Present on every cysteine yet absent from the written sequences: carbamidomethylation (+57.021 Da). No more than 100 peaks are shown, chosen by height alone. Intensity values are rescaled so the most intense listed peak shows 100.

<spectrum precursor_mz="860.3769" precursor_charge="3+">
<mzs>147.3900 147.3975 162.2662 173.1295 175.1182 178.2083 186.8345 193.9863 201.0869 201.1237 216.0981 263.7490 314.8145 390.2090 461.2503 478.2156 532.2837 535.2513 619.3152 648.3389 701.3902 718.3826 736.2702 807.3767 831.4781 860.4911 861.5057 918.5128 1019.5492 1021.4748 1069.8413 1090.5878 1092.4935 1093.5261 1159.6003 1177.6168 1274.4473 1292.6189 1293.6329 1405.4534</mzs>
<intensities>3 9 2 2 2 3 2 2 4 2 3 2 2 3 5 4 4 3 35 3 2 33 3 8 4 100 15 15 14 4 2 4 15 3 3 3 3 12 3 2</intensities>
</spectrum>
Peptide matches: {"TGGSSYSDNM[+15.9949]EEQSATSLVSAASQR": "confident, 99%"}
Monoisotopic mass: 2578.1089 Da; Mass error: -0.0 ppm; Share of listed intensity explained: 34%; Cleavages seen: 11 of 24; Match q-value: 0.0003
Labelled peaks: y1 175.1182, y3 390.2090, y4 461.2503, y5 532.2837, y6 619.3152, y7 718.3826, y10 1019.5492, y11 1090.5878, y12 1177.6168, b3 216.0981, b12 1274.4473, y12-H2O 1159.6003, SL-CO internal 173.1295, SL internal 201.1237

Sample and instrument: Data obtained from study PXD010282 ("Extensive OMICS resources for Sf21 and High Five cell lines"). The study covers Spodoptera frugiperda and Trichoplusia ni. Sample details: strain: High Five; material: cells; extract: tryptic peptides, high pH reversed-phase prefractionated; method: MaxQuant Andromeda peak list, HCD FTMS. For digestion, trypsin was used. Processing: isotope clusters collapsed and converted to charge 1; other peaks left as measured.